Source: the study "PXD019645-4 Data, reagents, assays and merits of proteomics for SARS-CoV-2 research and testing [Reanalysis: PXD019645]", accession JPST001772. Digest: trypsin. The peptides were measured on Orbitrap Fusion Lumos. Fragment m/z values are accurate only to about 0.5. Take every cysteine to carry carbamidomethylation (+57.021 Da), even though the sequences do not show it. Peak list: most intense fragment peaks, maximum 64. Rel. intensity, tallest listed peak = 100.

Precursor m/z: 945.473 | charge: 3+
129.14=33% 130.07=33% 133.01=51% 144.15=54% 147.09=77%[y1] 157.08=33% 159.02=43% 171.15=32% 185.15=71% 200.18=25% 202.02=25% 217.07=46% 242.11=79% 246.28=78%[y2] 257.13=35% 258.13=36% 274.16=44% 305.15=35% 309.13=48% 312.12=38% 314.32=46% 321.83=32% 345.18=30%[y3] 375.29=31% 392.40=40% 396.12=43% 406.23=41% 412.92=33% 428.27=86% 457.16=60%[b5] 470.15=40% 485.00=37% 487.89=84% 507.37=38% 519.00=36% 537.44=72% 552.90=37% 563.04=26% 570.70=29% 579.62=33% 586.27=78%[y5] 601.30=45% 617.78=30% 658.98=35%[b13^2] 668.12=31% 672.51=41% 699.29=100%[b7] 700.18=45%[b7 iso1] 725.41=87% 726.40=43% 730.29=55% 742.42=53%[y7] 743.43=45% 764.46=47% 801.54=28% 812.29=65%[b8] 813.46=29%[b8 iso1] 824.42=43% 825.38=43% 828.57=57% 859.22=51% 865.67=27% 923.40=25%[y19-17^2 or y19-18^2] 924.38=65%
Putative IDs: {"GGADRIELCSGLSEGGTTPSM[Oxidation]GVLQVVK": "90%"}
Modified residues: oxidation on M21 | Calculated mass: 2833.3950 Da | Matched intensity: 23% | Backbone bonds with an ion: 9 of 27 | Precursor neutral mass: 2833.397 Da | Order not fixed by the main ion series: G1-R5, I6-E7, C9-S13, E14-M21, G22-V23, L24-Q25